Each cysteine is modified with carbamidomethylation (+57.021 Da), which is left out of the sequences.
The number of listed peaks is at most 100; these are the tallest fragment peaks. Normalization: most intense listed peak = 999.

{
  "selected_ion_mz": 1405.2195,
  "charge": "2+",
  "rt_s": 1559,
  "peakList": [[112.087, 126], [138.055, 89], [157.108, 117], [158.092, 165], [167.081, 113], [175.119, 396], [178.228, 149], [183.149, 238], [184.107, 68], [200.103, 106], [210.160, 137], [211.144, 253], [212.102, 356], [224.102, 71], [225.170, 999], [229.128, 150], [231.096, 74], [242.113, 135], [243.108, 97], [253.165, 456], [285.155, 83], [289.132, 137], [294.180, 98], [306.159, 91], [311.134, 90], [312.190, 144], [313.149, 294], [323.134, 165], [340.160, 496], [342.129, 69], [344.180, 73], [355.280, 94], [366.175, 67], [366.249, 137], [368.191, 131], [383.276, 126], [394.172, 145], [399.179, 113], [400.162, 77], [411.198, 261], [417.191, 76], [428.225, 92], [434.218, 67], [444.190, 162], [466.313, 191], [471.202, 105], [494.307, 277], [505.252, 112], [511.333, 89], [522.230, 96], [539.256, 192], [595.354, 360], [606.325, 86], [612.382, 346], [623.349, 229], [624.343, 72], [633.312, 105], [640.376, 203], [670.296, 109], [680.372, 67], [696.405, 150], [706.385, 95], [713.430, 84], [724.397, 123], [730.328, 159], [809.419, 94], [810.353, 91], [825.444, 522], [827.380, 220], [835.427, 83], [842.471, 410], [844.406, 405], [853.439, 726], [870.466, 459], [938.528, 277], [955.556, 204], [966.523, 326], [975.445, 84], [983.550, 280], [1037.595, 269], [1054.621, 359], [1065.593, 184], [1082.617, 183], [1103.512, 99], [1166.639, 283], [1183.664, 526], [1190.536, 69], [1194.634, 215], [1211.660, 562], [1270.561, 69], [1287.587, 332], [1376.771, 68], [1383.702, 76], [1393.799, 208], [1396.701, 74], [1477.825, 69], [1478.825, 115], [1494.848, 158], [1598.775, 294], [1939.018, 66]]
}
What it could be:
1. RLLQETELVEPLTPSGAMPNQAQMR (confidence 0.99)
PTMs: none
Molecular formula: C119H201N35O39S2
Cleavages seen: 17 of 24
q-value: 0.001
Observed mass: 2808.424 Da
Fragment annotation:
mz,ion
853.44,b7-NH3
1211.66,b10
1183.66,a10
340.16,int(PNQ)
870.47,b7
253.17,b2-NH3
842.47,a7
844.41,y7
175.12,y1
1054.62,a9
612.38,a5
1287.59,y12
966.52,b8-NH3
1598.78,y15
313.15,int(PSGA)
983.55,b8
494.31,b4-NH3
411.20,int(PNQA)
623.35,b5-NH3
827.38,y7-NH3
1194.63,b10-NH3
955.56,a8
640.38,b5
539.26,int(PNQAQ)
1065.59,b9-NH3
1082.62,b9
158.09,y1-NH3
444.19,int(PSGAM)
730.33,y6-NH3
312.19,int(PLT)
366.25,b3-NH3
289.13,y2-NH3
242.11,int(PSG)
383.28,b3
112.09,Imm-R-NH3
724.40,b6-NH3
157.11,y1-H2O
505.25,y4
670.30,int(PNQAQM)
633.31,y5
471.20,int(MPNQ)
1103.51,y10
294.18,int(PLT-H2O)
355.28,a3
306.16,y2
511.33,b4
975.45,y8
417.19,y3-NH3
1396.70,precursor-NH3++
344.18,int(TEL)
224.10,int(PSG-H2O)
1190.54,y11
1270.56,y12-NH3
434.22,y3

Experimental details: Biological source: Homo sapiens. The study maps site-specific N-glycosylation of the ErbB2 receptor in gastric cancer cells and asks how ST6Gal1-mediated alpha2,6-sialylation affects trastuzumab sensitivity. ErbB2 was immunoprecipitated from NCI-N87 wild-type and three CRISPR ST6GAL1 knockout clones (two biological replicates), gel-purified and analysed by glycoproteomics. Recorded for this sample: material: ErbB2 immunoprecipitate, gel band. The protease here was trypsin. Measured on Orbitrap Fusion (HCD).